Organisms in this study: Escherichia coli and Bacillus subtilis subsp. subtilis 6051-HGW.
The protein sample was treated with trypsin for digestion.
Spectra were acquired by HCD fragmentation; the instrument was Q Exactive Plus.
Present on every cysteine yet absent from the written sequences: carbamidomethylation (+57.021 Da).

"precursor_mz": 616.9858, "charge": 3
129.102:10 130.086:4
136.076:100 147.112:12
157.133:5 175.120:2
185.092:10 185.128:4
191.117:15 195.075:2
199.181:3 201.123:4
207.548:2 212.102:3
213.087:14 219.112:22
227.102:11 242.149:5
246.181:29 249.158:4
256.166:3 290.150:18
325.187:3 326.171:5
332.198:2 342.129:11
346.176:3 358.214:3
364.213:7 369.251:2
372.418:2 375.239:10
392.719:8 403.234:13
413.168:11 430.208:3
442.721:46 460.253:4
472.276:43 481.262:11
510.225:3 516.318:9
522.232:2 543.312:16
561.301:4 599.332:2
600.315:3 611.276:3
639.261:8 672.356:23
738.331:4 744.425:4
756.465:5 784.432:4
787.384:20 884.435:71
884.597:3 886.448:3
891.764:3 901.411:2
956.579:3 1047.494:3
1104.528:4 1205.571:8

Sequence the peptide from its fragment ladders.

The precursor ion at m/z 616.9858 carries charge 3+, so its neutral mass is 1847.936 Da.

Here is the y series, read from the C-terminus and starting from water plus a proton (19.018):
y1 147.112: +128.094 = K
y2 246.181: +99.069 = V
y4 472.276: +226.095 = a gap that could be E + P
y5 543.312: +71.036 = A
y6 672.356: +129.044 = E
y7 787.384: +115.028 = D
y8 884.435: +97.051 = P
y9 1047.494: +163.059 = Y
y10 1104.528: +57.034 = G
y11 1205.571: +101.043 = T
Delta (MH+ - last y): 643.37 = a stretch that the mass alone does not identify

Reading the b ions from the N-terminus, with a proton (1.007) as the start:
b2 219.112: +218.105 = a gap that could be A + F
b3 290.150: +71.038 = A
b4 403.234: +113.084 = L/I
b5 516.318: +113.084 = L/I

b 516.318 plus y 1205.571 differs from the neutral mass plus two protons by 128.06 = Q

So far the sequence reads (218.105 Da)ALLQTGYPDEA(226.095 Da)VK, with masses in place of the unread parts. L stands for leucine or isoleucine, which have the same mass.

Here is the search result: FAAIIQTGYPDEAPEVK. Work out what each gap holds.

218.105 Da is FA, whose residues add up to 218.106.
226.095 Da is PE, whose residues add up to 226.095.
Its calculated mass is 1847.931 Da, and the precursor gives 1847.936.

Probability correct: 0.99
Labelled peaks:
| m/z | ion |
|---|---|
| 147.112 | y1 |
| 246.181 | y2 |
| 472.276 | y4 |
| 543.312 | y5 |
| 672.356 | y6 |
| 787.384 | y7 |
| 884.435 | y8 |
| 442.721 | y8^2+ |
| 1047.494 | y9 |
| 1104.528 | y10 |
| 1205.571 | y11 |
| 219.112 | b2 |
| 290.150 | b3 |
| 403.234 | b4 |
| 516.318 | b5 |
| 129.102 | y1-H2O |
| 130.086 | y1-NH3 |
| 784.432 | b8-H2O |
| 191.117 | a2 |
| 375.239 | a4 |
| 157.133 | internal AI-CO |
| 185.092 | internal PD-CO |
| 185.128 | internal AI |
| 213.087 | internal PD |
| 227.102 | internal PE |
| 242.149 | internal IQ |
| 256.166 | internal AAI |
| 326.171 | internal PEV |
| 342.129 | internal PDE |
| 369.251 | internal AAII |
| 413.168 | internal PDEA |
| 639.261 | internal PDEAPE |
| 136.076 | immonium Y |